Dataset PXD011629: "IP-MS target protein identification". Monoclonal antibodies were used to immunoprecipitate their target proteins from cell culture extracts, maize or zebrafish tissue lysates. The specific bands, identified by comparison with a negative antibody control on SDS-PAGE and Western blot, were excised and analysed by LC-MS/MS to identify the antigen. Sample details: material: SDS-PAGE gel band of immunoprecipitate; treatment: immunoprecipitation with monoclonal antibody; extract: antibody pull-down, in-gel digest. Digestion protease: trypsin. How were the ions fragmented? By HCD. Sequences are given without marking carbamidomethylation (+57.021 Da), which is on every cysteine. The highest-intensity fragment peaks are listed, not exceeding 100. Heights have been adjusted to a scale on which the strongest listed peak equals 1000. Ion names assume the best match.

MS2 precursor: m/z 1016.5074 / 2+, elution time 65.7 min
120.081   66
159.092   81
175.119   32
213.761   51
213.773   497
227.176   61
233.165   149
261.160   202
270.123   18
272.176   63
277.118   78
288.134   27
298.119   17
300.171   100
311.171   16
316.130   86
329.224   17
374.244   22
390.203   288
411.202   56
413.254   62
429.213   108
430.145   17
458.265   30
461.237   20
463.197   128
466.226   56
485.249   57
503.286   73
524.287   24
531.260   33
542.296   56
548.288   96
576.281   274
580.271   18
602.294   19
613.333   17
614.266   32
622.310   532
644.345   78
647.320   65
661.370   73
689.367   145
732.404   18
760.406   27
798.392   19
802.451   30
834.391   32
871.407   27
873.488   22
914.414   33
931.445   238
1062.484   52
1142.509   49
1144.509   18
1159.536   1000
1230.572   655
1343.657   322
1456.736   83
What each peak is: 1159.536 is y9 | 1230.572 is y10 | 622.310 is y4 | 1343.657 is y11 | 390.203 is b3 | 576.281 is b4 | 931.445 is y7 | 261.160 is b2 | 233.165 is a2 | 689.367 is b5 | 463.197 is int FEW | 429.213 is int EWL | 300.171 is int WL | 548.288 is a4 | 316.130 is int EW | 1456.736 is y12 | 159.092 is W immonium | 277.118 is int FE | 661.370 is a5 | 120.081 is F immonium | 272.176 is int WL-28 | 413.254 is int WLI | 227.176 is int LI | 485.249 is y3 | 542.296 is int EWLI | 411.202 is int EWL-18 | 1062.484 is y8 | 1142.509 is y9-17 | 914.414 is y7-17 | 834.391 is y6 | 175.119 is y1 | 802.451 is b6 | 288.134 is int EW-28 | 873.488 is b7 | 580.271 is y9(2+) | 298.119 is int EW-18
Ranked matches:
* LFEWLIAPMPPDHFYR (confident)
PTMs: none | Protein match: Ribosomal oxygenase 1 (RIOX1, Q9H6W3) | Protein positions: 205-220 | Protein's organism: Homo sapiens | Residues whose order the peaks leave open: L1-F2, P11-D12, F14-Y15